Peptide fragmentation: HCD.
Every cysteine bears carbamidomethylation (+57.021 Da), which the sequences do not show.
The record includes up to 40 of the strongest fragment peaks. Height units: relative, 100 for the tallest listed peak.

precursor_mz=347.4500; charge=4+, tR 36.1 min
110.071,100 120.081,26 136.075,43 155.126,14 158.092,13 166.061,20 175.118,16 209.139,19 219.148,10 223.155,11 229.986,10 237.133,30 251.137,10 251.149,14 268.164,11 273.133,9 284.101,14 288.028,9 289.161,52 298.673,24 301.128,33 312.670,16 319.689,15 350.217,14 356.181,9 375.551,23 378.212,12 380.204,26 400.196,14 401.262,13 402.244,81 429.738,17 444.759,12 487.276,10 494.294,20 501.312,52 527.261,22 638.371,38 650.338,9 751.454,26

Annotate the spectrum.
  175.12 y1 +R
  289.16 y3 +GG
  402.24 y4 +L
  501.31 y5 +V
  638.37 y6 +H
  319.69 y6++
  751.45 y7 +L
  444.76 y8++ +H
  494.29 y9++ +V
  375.55 y10+++ +H
  400.20 b3 +VYH
  158.09 y1-NH3
  209.14 internal-HV-CO
  223.16 internal-HL-CO
  237.13 internal-HV
  251.15 internal-HL
  273.13 internal-YH-CO
  301.13 internal-YH
  350.22 internal-VHL
  487.28 internal-HVHL
  110.07 imm H
  136.08 imm Y

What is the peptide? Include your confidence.
VYHVHLHVLGGR
How sure: secure, 99%
Competing matches: none

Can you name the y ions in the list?
y1, y3, y4, y5, y6, y7, y8, y9 and y10.

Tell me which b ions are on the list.
b3.